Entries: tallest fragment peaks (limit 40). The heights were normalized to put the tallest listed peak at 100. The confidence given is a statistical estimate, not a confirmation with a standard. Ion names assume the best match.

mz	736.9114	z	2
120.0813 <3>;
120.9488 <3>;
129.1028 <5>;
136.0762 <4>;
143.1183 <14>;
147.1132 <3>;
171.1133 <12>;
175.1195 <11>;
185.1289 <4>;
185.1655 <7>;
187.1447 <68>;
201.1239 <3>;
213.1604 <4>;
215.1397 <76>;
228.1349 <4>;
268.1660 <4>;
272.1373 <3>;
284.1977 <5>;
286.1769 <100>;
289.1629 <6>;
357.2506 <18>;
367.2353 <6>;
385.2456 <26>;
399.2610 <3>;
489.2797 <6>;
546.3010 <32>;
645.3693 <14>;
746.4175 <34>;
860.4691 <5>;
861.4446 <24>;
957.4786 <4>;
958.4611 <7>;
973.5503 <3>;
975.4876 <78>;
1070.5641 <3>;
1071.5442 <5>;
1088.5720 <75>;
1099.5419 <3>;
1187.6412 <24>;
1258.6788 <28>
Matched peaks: -
Candidate sequences: no confident match

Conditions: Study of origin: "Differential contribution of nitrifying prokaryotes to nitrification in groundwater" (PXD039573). Sample details: material: groundwater filter biomass (0.2 µm); setting: karstic carbonate rock aquifer groundwater; extract: phenol-chloroform protein extract, in-gel tryptic digest. Protein cleavage by trypsin. Instrument = Q Exactive HF; fragmentation = HCD.